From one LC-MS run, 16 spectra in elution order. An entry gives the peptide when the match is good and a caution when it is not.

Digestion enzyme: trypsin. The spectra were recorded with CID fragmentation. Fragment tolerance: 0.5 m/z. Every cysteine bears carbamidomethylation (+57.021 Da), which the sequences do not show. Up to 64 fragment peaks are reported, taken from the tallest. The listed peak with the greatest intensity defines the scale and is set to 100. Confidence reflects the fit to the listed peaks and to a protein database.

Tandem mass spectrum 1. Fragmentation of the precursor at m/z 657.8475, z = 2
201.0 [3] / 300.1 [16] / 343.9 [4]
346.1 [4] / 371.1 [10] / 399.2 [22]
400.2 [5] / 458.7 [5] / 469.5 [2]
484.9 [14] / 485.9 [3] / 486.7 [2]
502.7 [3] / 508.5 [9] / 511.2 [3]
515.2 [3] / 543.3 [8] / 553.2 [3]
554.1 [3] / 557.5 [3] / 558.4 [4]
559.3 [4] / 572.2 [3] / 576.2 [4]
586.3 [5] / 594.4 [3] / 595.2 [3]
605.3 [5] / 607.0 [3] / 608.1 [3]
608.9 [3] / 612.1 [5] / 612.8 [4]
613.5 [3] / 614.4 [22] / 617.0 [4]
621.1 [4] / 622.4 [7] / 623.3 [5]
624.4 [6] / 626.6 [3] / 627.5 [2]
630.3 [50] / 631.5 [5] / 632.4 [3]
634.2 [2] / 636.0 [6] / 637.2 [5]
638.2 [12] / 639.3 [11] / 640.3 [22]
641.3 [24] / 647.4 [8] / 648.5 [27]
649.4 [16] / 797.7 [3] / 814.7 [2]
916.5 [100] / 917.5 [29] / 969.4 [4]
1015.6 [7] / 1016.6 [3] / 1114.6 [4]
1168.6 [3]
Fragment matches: 916.5: y9, 917.5: y9 M+1, 399.2: b4, 300.1: b3, 371.1: a4, 508.5: y10++, 622.4: y12++, 1015.6: y10, 400.2: b4 M+1, 458.7: y9++, 1114.6: y11, 346.1: y3, 969.4: b10, 201.0: b2, 1168.6: b12, 1016.6: y10 M+1
Top candidate: AEVVPASSEVAQK [99%]
Molecular formula: C56H95N15O21; Cleavages seen: 6 of 12; Neutral mass: 1313.680 Da

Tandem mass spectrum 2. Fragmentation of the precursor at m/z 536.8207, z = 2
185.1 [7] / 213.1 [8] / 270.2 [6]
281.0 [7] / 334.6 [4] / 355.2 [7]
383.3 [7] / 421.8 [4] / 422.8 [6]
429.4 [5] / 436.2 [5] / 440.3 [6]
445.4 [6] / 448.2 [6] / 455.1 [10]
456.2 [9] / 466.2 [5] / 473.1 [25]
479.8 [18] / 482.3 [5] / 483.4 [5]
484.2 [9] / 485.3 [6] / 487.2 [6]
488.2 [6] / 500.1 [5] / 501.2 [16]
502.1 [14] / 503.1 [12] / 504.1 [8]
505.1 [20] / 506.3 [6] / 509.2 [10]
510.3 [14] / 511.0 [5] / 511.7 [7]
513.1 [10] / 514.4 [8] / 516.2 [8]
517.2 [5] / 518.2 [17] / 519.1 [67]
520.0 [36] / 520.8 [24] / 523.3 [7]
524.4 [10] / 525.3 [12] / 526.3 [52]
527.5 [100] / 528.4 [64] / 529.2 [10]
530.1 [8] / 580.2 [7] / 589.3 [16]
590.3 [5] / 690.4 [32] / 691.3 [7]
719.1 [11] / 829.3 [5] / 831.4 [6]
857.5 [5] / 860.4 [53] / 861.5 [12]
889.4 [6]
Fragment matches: 527.5: prec-H2O++, 860.4: y10, 690.4: y8, 589.3: y7, 861.5: y10 M+1, 484.2: b5, 213.1: b2, 185.1: a2, 523.3: b6-H2O, 355.2: a4, 383.3: b4, 580.2: b7-H2O, 691.3: y8 M+1, 270.2: b3, 590.3: y7 M+1, 466.2: b5-H2O
Top candidate: IVGLTGGIASGK [45%]; else LVGLTGGIASGK [45%]
Leucine and isoleucine cannot be told apart here.
Neutral mass: 1071.627 Da

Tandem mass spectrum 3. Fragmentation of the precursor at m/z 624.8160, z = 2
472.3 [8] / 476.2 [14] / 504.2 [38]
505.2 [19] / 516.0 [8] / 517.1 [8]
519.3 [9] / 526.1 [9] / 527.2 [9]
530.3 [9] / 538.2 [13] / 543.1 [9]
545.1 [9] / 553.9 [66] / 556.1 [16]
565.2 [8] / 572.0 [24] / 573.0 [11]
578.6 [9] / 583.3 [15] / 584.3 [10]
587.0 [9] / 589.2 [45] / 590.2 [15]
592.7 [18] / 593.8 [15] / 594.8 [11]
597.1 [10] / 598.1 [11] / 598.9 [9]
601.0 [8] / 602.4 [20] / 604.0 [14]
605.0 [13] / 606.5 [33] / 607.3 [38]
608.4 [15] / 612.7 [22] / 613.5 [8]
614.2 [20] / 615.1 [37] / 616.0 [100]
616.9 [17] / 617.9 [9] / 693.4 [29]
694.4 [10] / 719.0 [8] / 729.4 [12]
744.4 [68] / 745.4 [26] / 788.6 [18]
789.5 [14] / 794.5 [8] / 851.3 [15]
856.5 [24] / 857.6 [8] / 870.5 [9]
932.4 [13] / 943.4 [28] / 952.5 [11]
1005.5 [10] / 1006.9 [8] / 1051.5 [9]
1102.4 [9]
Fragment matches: 616.0: prec-H2O++, 553.9: y9++, 589.2: y10++, 693.4: y6, 943.4: y8, 856.5: y7, 538.2: b5-H2O, 932.4: b8, 694.4: y6 M+1, 530.3: y5, 1102.4: b10, 857.6: y7 M+1, 472.3: y8++, 719.0: b6
Top candidate: AAYSYYNVAVK [99%]
Molecular formula: C59H85N13O17; Cleavages seen: 8 of 10; Neutral mass: 1247.617 Da

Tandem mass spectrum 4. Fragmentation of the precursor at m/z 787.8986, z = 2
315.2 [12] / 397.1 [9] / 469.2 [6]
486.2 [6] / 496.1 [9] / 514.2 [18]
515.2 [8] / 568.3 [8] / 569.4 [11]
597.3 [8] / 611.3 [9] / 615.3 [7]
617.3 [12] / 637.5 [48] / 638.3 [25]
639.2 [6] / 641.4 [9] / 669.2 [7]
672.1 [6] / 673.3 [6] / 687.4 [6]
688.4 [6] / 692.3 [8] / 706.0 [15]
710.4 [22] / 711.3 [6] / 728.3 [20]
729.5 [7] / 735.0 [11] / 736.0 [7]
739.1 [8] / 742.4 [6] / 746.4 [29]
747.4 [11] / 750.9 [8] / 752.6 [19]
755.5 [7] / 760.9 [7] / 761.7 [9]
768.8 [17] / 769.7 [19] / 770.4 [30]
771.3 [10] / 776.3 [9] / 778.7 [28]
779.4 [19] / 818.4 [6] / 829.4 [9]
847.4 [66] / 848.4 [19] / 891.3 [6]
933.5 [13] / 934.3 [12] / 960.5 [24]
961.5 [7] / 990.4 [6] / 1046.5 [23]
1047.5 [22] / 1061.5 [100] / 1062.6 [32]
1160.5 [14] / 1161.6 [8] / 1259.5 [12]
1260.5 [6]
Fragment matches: 1061.5: y9, 847.4: y7, 637.5: y11++, 1062.6: y9 M+1, 746.4: y6, 778.7: prec-H2O++, 960.5: y8, 710.4: b7-H2O, 728.3: b7, 848.4: y7 M+1, 514.2: b5, 1160.5: y10, 747.4: y6 M+1, 829.4: b8, 496.1: b5-H2O, 397.1: b4-H2O, 1161.6: y10 M+1, 597.3: b6-H2O, 515.2: b5 M+1, 961.5: y8 M+1, 729.5: b7 M+1
Top candidate: EGDLVTITNQDELK [90%]
Molecular formula: C66H111N17O27; Cleavages seen: 6 of 13; Neutral mass: 1573.783 Da

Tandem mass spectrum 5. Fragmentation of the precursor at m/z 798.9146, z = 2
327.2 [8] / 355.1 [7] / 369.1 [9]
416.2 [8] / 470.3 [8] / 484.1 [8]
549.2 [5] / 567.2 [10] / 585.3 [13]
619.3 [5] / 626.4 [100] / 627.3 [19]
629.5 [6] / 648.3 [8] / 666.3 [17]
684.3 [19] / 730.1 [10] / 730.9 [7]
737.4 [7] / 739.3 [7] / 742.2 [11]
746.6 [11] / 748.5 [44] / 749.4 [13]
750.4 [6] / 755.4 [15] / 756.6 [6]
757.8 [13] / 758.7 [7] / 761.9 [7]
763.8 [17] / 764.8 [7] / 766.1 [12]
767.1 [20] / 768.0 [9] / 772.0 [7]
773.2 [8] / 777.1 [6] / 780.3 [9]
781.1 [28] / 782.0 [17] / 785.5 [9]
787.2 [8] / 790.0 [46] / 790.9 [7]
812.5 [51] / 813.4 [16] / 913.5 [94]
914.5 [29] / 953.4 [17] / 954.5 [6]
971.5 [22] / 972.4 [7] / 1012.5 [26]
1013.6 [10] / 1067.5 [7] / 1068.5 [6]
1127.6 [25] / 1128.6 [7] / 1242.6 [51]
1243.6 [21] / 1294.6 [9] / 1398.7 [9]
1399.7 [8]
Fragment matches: 626.4: y5, 913.5: y8, 1242.6: y11, 812.5: y7, 790.0: prec-H2O++, 748.5: y14++, 914.5: y8 M+1, 1012.5: y9, 1127.6: y10, 971.5: b10, 1243.6: y11 M+1, 684.3: b7, 627.3: y5 M+1, 953.4: b10-H2O, 666.3: b7-H2O, 813.4: y7 M+1, 755.4: y6, 585.3: b6, 1013.6: y9 M+1, 567.2: b6-H2O, 1398.7: y13, 1294.6: b13, 470.3: b5, 1399.7: y13 M+1, 327.2: a4, 416.2: y3, 1128.6: y10 M+1, 355.1: b4, 972.4: b10 M+1, 739.3: y14-H2O++, 737.4: y6-H2O, 1068.5: b11, 954.5: b10-H2O M+1, 756.6: y6 M+1
Top candidate: TPGVDDVTGEPLIQR [99%]
Molecular formula: C68H113N19O25; Cleavages seen: 12 of 14; Neutral mass: 1595.815 Da

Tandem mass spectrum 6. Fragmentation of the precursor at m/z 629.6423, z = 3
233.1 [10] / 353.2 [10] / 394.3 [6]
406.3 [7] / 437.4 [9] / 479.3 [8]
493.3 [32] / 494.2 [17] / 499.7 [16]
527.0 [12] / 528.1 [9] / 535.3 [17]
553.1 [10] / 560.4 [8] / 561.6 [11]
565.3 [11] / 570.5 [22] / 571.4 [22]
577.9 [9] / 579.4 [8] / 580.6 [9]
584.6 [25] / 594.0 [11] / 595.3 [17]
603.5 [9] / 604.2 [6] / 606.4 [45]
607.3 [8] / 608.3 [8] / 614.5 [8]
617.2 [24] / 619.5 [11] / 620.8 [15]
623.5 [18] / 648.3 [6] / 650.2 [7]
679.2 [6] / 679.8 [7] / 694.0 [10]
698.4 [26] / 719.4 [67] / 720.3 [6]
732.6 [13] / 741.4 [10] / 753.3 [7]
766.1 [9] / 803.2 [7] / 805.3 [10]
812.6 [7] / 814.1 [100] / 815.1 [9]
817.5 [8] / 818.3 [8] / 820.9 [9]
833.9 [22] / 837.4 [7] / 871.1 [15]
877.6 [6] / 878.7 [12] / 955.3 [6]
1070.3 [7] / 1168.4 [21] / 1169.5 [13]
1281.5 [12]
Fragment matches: 814.1: y16++, 719.4: y7, 606.4: y6, 493.3: y5, 584.6: b11++, 1168.4: b11, 535.3: b10++, 871.1: b17++, 1169.5: b11 M+1, 1281.5: b12, 233.1: a2, 741.4: b14++, 607.3: y6 M+1, 406.3: y4, 720.3: y7 M+1
Top candidate: FLDDHPGGDDVLLSSTAK [99%]
Molecular formula: C82H127N21O30; Cleavages seen: 7 of 17; Neutral mass: 1885.905 Da

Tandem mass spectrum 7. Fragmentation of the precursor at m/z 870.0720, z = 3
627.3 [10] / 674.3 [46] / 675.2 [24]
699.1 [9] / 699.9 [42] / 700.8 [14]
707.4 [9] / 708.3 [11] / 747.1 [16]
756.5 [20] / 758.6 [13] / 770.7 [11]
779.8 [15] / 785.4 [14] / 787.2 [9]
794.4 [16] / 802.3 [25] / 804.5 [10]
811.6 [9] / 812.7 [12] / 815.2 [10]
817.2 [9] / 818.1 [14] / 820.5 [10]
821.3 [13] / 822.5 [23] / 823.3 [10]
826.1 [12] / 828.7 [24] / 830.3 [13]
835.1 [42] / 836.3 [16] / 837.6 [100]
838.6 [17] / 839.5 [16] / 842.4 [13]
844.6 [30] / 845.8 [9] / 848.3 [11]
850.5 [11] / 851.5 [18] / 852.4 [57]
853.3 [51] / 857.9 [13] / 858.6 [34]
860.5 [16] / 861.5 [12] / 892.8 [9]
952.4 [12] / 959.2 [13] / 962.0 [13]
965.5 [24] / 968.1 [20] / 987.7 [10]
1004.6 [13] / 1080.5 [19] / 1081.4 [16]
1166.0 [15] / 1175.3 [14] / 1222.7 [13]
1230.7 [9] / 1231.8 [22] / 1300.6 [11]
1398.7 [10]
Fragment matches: 674.3: y7, 844.6: y16++, 802.3: y8, 675.2: y7 M+1, 965.5: y9, 822.5: b15++, 968.1: b17++, 1080.5: y10, 794.4: y15++, 1081.4: y10 M+1, 785.4: y8-NH3 or y15-H2O++, 962.0: y18++, 708.3: y13++, 1300.6: y12
Top candidate: EKEGLESFTATDGYDYQGGSNVLK [99%]
Molecular formula: C113H170N28O43; Cleavages seen: 9 of 23; Neutral mass: 2607.194 Da

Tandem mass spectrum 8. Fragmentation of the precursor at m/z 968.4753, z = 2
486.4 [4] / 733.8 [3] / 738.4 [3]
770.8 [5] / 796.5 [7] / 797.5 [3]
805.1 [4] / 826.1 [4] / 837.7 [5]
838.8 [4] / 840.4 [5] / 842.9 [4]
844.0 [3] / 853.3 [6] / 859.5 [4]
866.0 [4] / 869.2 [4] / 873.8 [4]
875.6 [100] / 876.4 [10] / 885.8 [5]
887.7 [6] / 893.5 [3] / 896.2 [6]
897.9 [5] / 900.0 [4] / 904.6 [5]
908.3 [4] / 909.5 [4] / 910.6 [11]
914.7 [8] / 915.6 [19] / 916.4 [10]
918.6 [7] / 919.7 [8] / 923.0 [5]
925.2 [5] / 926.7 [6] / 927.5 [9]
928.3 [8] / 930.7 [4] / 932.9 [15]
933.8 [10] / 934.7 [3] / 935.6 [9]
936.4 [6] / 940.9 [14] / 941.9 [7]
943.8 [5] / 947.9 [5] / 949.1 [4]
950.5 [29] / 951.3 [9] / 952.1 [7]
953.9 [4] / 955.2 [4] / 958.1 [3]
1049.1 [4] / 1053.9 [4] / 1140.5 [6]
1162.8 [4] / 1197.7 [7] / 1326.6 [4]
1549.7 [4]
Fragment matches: 875.6: y15++, 910.6: y8, 1197.7: y11, 486.4: y4, 1326.6: y12, 1549.7: b14
Top candidate: SVPYYEGDDNPNVVVLR [99%]
Molecular formula: C86H130N22O29; Cleavages seen: 6 of 16; Neutral mass: 1934.936 Da

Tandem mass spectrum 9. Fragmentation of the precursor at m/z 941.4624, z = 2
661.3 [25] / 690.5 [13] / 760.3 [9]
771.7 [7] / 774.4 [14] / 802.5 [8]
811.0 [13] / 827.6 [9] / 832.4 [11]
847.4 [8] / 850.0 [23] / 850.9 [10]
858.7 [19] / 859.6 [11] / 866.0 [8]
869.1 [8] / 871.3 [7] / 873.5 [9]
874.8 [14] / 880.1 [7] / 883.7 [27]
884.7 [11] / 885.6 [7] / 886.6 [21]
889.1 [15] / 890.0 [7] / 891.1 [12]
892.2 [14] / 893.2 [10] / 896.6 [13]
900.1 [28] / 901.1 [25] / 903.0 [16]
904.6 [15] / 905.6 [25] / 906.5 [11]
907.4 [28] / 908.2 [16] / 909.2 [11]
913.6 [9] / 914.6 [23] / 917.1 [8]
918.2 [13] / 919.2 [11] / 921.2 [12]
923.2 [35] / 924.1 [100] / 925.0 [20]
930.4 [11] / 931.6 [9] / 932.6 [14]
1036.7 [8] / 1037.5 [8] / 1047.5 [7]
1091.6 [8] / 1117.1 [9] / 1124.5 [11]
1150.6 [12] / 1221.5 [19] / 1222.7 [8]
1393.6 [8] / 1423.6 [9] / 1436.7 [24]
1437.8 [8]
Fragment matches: 661.3: y6 or b6, 1436.7: y13, 1221.5: y11, 774.4: y7, 932.6: prec-H2O++, 811.0: y15++, 1150.6: y10, 873.5: y8, 1222.7: y11 M+1, 1393.6: b13, 1437.8: y13 M+1, 1091.6: b10-NH3
Top candidate: NFAISQANYVLGDNPMK [90%]
Molecular formula: C83H128N22O26S; Cleavages seen: 7 of 16; Neutral mass: 1880.910 Da

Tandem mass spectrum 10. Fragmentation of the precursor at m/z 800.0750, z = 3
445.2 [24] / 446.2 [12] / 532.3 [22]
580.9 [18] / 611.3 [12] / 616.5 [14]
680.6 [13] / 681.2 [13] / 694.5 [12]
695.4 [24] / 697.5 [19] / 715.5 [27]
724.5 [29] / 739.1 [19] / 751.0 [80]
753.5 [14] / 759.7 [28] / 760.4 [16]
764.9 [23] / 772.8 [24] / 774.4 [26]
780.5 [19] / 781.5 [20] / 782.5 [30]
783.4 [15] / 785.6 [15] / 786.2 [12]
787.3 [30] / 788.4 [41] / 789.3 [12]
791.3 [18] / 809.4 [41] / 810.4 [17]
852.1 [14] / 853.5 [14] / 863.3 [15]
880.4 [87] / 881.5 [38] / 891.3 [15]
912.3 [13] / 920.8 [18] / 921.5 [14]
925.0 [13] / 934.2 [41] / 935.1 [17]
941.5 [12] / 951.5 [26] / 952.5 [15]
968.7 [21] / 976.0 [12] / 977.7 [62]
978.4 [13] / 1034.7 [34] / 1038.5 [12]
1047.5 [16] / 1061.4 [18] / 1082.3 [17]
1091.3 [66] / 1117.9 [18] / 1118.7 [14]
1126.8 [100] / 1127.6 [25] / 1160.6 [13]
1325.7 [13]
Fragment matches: 1126.8: b21++, 880.4: y8, 751.0: b14-H2O++, 1091.3: b20++, 977.7: b18++, 934.2: b17++, 809.4: y7, 881.5: y8 M+1, 1034.7: b19++, 724.5: b13++, 951.5: y9, 695.4: y6, 445.2: y4, 532.3: y5, 580.9: b10++, 810.4: y7 M+1, 1047.5: b9, 952.5: y9 M+1, 785.6: y15++, 616.5: b11++, 1160.6: b10, 925.0: b17-H2O++, 1038.5: y10
Top candidate: KLTDEEIAFIAESAANYSNLAK [99%]
Molecular formula: C106H168N26O37; Cleavages seen: 14 of 21; Neutral mass: 2397.203 Da

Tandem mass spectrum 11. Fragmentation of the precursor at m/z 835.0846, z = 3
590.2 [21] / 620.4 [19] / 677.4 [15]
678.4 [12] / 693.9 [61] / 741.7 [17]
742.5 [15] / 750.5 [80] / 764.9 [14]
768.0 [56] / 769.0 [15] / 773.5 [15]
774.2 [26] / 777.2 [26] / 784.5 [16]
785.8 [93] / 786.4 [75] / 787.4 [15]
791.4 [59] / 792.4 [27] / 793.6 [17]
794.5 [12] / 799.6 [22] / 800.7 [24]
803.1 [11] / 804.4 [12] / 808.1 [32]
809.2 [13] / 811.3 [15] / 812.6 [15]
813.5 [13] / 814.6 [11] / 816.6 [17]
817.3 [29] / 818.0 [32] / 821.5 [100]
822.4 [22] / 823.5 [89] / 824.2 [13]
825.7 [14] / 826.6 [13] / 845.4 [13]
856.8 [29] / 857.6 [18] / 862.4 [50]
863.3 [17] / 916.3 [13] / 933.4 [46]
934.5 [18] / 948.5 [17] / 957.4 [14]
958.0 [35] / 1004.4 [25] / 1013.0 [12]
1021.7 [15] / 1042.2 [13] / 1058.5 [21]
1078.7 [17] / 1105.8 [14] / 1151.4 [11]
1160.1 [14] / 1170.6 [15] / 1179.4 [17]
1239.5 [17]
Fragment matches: 821.5: b17++, 785.8: b16++, 750.5: b15++, 693.9: b14++, 791.4: y7, 862.4: y8, 933.4: y9, 792.4: y7 M+1, 1004.4: y10, 590.2: y5, 620.4: b13++ or b7, 934.5: y9 M+1, 863.3: y8 M+1, 1078.7: y22++, 1239.5: b13, 1021.7: y20++, 677.4: y6, 957.4: b20++, 1160.1: y23++, 845.4: y8-NH3, 804.4: y16++
Top candidate: ALYGGTGNYASALFLAAANSNSLEK [99%]
Molecular formula: C111H171N29O37; Cleavages seen: 12 of 24; Neutral mass: 2502.232 Da

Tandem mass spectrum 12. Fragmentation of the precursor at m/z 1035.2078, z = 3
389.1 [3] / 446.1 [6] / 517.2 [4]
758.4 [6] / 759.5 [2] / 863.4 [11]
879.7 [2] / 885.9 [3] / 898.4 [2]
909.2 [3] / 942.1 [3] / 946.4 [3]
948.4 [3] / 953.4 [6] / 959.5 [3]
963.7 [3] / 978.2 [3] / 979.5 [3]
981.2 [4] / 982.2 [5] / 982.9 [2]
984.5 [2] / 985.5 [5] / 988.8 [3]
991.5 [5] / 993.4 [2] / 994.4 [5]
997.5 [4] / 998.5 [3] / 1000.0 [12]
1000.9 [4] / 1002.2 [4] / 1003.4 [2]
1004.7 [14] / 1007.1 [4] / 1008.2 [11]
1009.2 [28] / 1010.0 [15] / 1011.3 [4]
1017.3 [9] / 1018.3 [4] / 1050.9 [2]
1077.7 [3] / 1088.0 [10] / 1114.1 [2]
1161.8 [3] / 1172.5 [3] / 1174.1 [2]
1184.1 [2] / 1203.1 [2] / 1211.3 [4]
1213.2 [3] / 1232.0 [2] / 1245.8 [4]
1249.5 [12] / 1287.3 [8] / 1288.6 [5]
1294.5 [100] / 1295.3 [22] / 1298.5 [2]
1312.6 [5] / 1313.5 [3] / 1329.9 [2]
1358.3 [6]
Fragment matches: 1294.5: y24++, 863.4: y24+++, 1008.2: y18++, 1358.3: y26++, 446.1: b5, 994.4: b20++, 517.2: b6, 1245.8: y23++, 389.1: b4, 1161.8: y21++, 1174.1: b23++
Top candidate: (ac)-AM(ox)AGGAPPAPLPVVGHQFCAPYVVPLTVTK [90%]
Molecular formula: C143H223N35O38S2; Cleavages seen: 8 of 29; Neutral mass: 3102.602 Da

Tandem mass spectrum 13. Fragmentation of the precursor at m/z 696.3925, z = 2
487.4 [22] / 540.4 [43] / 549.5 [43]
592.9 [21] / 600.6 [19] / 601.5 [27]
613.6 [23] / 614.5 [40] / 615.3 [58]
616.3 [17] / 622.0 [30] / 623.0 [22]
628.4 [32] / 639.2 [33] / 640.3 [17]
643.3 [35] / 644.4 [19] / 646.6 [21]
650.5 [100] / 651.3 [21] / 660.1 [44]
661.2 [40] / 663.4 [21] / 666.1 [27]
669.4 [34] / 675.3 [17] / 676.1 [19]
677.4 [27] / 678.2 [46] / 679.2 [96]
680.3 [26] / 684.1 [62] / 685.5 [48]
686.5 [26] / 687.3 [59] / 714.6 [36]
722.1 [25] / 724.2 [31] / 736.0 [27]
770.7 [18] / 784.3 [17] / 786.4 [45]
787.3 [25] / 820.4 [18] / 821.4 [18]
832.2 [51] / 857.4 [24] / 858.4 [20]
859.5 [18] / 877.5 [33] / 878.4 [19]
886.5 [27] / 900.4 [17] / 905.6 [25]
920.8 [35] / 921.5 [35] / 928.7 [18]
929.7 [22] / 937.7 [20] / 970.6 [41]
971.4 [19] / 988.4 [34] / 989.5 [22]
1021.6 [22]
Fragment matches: 687.3: prec-H2O++, 920.8: y8, 1021.6: y9, 900.4: b9-H2O
Top candidate: DAAITFLEGIITK [65%]; else FLPRSLGAQFQK [5%]
Different peptides fit this precursor.
Neutral mass: 1390.770 Da

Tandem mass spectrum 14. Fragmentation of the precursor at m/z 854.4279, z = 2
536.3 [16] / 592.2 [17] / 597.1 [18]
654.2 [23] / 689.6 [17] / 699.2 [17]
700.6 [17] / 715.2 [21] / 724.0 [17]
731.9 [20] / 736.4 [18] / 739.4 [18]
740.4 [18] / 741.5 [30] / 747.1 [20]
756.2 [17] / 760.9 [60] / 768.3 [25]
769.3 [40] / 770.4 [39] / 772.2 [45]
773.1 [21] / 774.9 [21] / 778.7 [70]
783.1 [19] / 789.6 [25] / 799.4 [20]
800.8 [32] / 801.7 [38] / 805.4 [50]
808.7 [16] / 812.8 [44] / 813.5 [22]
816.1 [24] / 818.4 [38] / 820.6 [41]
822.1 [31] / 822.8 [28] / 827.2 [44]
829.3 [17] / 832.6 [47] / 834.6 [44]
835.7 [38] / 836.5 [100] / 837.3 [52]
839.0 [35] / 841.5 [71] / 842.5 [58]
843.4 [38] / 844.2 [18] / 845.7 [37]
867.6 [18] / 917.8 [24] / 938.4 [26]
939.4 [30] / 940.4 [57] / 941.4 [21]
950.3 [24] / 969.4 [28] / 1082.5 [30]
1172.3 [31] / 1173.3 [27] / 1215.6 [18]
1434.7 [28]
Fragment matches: 841.5: b8, 940.4: b9, 845.7: prec-H2O++, 1172.3: y10, 1173.3: y10 M+1, 938.4: y8, 768.3: y6, 654.2: y5, 941.4: b9 M+1, 597.1: y4, 699.2: b6, 536.3: b5
Top candidate: (pyro)-QIVVIYAAVNGFCDR [90%]
Molecular formula: C77H118N20O22S; Cleavages seen: 7 of 14; Neutral mass: 1706.841 Da

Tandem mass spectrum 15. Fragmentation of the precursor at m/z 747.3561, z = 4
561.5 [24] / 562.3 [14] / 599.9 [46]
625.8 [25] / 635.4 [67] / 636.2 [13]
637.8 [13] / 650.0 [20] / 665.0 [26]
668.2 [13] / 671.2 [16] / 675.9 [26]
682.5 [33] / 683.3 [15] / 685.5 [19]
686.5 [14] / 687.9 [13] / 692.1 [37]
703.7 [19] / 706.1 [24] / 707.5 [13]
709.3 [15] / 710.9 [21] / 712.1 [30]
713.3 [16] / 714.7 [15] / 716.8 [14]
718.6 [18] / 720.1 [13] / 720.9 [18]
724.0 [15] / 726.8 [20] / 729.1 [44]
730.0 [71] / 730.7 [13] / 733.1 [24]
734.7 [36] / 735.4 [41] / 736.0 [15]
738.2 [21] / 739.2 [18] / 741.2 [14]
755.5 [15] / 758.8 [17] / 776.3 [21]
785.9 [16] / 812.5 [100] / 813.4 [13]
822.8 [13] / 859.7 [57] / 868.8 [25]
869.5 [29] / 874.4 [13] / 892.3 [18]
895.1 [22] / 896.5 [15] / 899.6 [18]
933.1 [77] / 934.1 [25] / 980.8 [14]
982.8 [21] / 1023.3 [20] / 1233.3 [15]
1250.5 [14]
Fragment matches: 812.5: y14++, 933.1: y16++, 730.0: b12-H2O++, 635.4: y11++, 859.7: b14++, 599.9: y10++, 692.1: y12++, 895.1: b15++, 982.8: y17++, 1023.3: b8, 892.3: b7, 1250.5: b10, 874.4: b7-H2O
Top candidate: YQNVEEEMVQLLQLAIDCSAQHPDR [90%]
Molecular formula: C126H200N36O44S2; Cleavages seen: 8 of 24; Neutral mass: 2985.395 Da

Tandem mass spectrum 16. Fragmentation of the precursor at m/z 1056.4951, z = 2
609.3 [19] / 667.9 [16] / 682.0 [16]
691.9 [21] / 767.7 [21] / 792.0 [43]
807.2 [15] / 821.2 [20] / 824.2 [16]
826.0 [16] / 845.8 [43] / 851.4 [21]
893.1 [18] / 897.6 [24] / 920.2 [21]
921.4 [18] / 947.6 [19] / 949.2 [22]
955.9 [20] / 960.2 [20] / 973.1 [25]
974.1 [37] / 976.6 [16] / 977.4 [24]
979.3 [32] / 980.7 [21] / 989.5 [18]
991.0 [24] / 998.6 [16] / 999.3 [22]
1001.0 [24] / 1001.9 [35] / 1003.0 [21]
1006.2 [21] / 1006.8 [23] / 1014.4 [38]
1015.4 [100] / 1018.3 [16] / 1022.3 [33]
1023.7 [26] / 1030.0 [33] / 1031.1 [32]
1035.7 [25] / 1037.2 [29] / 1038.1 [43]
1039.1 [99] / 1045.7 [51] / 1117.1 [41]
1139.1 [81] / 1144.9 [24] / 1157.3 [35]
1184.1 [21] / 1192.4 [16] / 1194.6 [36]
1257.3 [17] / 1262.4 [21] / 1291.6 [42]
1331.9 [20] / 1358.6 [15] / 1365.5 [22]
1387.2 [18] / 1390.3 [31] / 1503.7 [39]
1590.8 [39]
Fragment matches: 1291.6: y11, 1590.8: y14, 1503.7: b14, 851.4: y7, 821.2: b8, 609.3: y5
Top candidate: (ac)-SSSAM(ox)DAIVELVELSESMR [90%]
Molecular formula: C86H146N22O35S2; Cleavages seen: 4 of 18; Neutral mass: 2110.976 Da